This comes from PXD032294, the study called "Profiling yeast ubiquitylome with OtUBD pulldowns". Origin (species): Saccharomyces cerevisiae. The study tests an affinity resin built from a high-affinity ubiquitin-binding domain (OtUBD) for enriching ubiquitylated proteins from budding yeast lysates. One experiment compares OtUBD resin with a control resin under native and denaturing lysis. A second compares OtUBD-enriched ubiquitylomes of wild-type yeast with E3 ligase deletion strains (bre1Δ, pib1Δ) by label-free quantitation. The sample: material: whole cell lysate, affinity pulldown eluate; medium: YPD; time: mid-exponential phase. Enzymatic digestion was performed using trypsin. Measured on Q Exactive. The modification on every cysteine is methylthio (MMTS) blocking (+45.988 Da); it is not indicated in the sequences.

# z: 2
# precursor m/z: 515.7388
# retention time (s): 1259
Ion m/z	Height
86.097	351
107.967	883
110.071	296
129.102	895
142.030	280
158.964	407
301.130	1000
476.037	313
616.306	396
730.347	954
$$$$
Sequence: YHNPETNR (prob. 0.90)
Molecular formula: C43H63N15O15; Theoretical neutral mass: 1029.4628 Da; Error: +0.2 ppm; Bonds covered: 2 of 7; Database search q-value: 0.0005; From protein: Glycerol-3-phosphate O-acyltransferase 1 (SCT1, P32784); Neutral mass: 1029.463 Da; Order taken from the database: Y1-H2, P4-R8
Ions assigned:
mz,ion
110.07,immonium H
301.13,b2
616.31,y5
730.35,y6